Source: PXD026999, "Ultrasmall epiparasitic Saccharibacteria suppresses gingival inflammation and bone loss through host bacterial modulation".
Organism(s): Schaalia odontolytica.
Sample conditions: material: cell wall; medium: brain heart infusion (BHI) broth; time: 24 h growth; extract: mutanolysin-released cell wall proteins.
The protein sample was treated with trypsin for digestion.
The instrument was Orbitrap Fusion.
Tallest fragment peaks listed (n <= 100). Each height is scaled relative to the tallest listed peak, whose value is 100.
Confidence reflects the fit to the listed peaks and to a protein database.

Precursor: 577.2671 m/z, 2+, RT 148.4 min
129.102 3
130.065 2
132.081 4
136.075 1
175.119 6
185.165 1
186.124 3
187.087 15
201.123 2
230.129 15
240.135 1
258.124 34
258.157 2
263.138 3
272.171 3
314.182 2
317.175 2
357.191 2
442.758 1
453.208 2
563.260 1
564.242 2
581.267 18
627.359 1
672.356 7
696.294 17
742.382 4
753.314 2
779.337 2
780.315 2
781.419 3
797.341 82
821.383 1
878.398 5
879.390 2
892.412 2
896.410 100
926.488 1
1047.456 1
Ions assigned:
y1 175.119
y3 453.208
y4 581.267
y5 696.294
y6 797.341
y7 896.410
b2 258.124
b3 357.191
y4-H2O 563.260
y4-NH3 564.242
y6-H2O 779.337
y6-NH3 780.315
y7-H2O 878.398
y7-NH3 879.390
a2 230.129
int VT 201.123
imm(Y) 136.075
Best hit: AWVTDQYDR
Confidence in the match: 99%
Alternative assignments: -
Chemical formula: C51H72N14O17 | Explained intensity: 82% | Organism: Schaalia odontolytica | Order taken from the database: A1-W2, Y7-D8